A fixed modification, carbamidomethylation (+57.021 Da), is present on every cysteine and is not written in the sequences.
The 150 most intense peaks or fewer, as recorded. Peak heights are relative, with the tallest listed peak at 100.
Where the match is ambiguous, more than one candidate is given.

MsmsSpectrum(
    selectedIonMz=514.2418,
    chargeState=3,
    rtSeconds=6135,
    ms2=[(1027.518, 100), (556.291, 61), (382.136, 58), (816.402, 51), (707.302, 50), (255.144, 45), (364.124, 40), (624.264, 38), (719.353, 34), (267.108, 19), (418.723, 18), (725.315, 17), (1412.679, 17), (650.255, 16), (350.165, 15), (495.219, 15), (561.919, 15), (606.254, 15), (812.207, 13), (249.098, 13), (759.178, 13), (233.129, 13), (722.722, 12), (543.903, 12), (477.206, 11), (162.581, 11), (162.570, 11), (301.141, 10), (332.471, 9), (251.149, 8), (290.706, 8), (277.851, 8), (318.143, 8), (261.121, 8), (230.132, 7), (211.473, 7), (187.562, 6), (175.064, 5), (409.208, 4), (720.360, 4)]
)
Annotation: 255.144 (y2), 556.291 (y5), 719.353 (y6), 816.402 (y7), 267.108 (b2), 382.136 (b3), 495.219 (b4), 624.264 (b5), 725.315 (b6), 249.098 (b2-H2O), 364.124 (b3-H2O), 477.206 (b4-H2O), 606.254 (b5-H2O), 707.302 (b6-H2O), 233.129 (int(PY-CO)), 251.149 (int(LH)), 261.121 (int(PY)), 318.143 (int(PYG)), 720.360 (y6 M+1)
Proposed peptides: {"EHDIETPYGMLHV": 0.99}
PTMs: none; Chemical formula: C68H101N17O22S; Bond coverage: 8 of 12; Neutral mass: 1539.704 Da; Specificity: one end was not made by the enzyme

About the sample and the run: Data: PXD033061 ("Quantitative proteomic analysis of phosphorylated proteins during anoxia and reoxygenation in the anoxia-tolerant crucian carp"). The sample was taken from Carassius carassius. The sample: material: brain; extract: phosphopeptides (TiO2 enrichment). The proteins underwent trypsin digestion. Mass spectrometer: Q Exactive.